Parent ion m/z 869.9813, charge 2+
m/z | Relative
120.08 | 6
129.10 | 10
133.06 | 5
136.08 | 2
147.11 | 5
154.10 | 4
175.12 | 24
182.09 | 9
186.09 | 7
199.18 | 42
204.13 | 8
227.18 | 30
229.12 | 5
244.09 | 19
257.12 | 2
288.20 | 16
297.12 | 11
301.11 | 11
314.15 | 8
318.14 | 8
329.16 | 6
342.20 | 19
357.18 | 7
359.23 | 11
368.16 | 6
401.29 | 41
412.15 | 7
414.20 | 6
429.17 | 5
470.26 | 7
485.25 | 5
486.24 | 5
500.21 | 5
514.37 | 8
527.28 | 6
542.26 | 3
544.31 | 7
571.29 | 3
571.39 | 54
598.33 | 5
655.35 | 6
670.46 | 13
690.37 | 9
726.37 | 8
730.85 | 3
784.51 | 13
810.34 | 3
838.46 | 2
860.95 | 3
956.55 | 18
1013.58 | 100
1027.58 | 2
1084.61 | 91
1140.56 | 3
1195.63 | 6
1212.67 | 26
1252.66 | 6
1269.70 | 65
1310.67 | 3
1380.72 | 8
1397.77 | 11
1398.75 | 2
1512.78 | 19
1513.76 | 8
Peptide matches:
* LLDQGQAGD[Carbamidomethyl]NVGILLR, 90%
Modified residues: carbamidomethylation on D9
Formula: C74H127N23O25
Calculated monoisotopic mass: 1737.9373 Da
Intensity explained: 80%
Cleavages seen: 14 of 15
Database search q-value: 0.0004
Fragment matches: y1 175.12, int QG 186.09, a2 199.18, b2 227.18, int LD 229.12, int DQ 244.09, int GQA 257.12, y2 288.20, int DQG 301.11, int QGQ 314.15, b3 342.20, int LDQ 357.18, y3 401.29, int LDQG 414.20, int DQGQ 429.17, b4 470.26, y4 514.37, b5 527.28, y5 571.39, y11-NH3²⁺ 598.33, b6 655.35, y6 670.46, y13-H2O²⁺ 690.37, y7 784.51, y8 956.55, y9 1013.58, y10 1084.61, y11-NH3 1195.63, y11 1212.67, y12-NH3 1252.66, y12 1269.70, y13-NH3 1380.72, y14 1512.78

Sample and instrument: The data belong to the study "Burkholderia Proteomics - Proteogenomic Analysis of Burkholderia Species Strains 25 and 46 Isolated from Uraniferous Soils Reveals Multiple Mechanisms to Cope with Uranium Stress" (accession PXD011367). The sample is from Burkholderia sp. H5.7(2011). Digestion enzyme: trypsin. Data were collected on Q Exactive.